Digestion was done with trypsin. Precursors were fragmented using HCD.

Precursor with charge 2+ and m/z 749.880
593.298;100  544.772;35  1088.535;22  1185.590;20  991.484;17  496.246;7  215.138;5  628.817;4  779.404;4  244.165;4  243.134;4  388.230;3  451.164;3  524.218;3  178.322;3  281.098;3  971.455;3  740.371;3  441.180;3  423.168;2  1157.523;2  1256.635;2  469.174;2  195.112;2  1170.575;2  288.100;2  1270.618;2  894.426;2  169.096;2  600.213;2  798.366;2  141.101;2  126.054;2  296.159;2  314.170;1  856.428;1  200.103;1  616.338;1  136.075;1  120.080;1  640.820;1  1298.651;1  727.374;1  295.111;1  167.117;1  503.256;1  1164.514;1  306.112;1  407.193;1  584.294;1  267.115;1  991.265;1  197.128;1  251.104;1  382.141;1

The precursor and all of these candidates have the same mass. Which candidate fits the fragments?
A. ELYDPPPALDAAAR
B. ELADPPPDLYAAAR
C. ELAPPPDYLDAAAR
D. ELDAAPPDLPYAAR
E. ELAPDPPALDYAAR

Option C, ELAPPPDYLDAAAR.

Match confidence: very strong
Fragment assignments:
593.298,y11²⁺
544.772,y10²⁺
1088.535,y10
1185.590,y11
991.484,y9
496.246,y9²⁺
215.138,a2
628.817,y12²⁺
779.404,y7
243.134,b2
388.230,y4
1256.635,y12
195.112,int(PP)
894.426,y8
169.096,int(AP)
141.101,int(AP-CO)
296.159,b3-H2O
314.170,b3
616.338,y6
136.075,immonium Y
167.117,int(PP-CO)
503.256,y5
407.193,int(PPPD)
584.294,y11-H2O²⁺